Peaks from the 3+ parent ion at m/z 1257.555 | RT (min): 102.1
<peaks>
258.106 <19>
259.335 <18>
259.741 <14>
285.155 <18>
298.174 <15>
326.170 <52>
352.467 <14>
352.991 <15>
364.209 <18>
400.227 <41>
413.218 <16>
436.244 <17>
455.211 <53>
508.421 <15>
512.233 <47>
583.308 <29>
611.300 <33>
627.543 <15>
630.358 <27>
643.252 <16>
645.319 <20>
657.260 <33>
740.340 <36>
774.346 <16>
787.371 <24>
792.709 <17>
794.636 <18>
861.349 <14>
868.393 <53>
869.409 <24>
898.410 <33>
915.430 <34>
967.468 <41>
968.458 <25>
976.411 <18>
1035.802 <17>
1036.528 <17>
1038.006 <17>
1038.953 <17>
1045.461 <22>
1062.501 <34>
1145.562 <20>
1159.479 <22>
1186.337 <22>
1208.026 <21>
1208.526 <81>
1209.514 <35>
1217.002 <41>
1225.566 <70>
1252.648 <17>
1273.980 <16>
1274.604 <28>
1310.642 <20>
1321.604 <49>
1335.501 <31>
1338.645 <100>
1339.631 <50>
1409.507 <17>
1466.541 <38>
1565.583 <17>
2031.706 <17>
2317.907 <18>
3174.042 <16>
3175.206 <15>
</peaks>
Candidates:
#1 NGIQNM[+15.9949]LQFYIPEVEGVEQVMDDESDEKEANSP | 0.90
PTMs: oxidation on M6; Chemical formula: C159H244N40O62S2; Theoretical neutral mass: 3769.6611 Da; Share of listed intensity explained: 51%; Backbone bonds with an ion: 11 of 32; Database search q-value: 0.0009; Source protein: NFU1 iron-sulfur cluster scaffold homolog, mitochondrial (NFU1, Q9UMS0); Taxon: Homo sapiens; Neutral mass: 3769.643 Da; Residues whose order the peaks leave open: N1-I3, N5-L7, P12-V20, D22-E24, S25-E27, K28-P33
Fragment annotation: y6 (645.319), y9 (976.411), y12 (1335.501), y13 (1466.541), y22 2+ (1217.002), b3 (285.155), b4 (413.218), b7 (787.371), b8 (915.430), b9 (1062.501), b10 (1225.566), b11 (1338.645), y21-H2O 2+ (1159.479), y22-H2O 2+ (1208.026), b6-NH3 (657.260), b8-NH3 (898.410), b9-NH3 (1045.461), b10-NH3 (1208.526), b11-NH3 (1321.604), a11 (1310.642), internal-PEV (326.170), internal-PEVE (455.211), internal-PEVEG (512.233), internal-PEVEGV (611.300)

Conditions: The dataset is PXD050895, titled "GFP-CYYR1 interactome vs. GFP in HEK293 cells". The analysed material came from Homo sapiens. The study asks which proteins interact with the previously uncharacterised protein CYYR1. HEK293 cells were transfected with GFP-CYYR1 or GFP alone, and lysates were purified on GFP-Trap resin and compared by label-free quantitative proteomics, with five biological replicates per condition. GFP-Trap pull-down from transfected HEK293 lysates, on-bead trypsin/LysC digestion, C18 StageTip desalting; nanoLC (50 cm C18, 91 min gradient) on Q Exactive HF-X, data-dependent top-20 HCD, label-free quantification. Proteolysis was carried out with trypsin. Fragmentation: HCD; instrument: Q Exactive HF-X.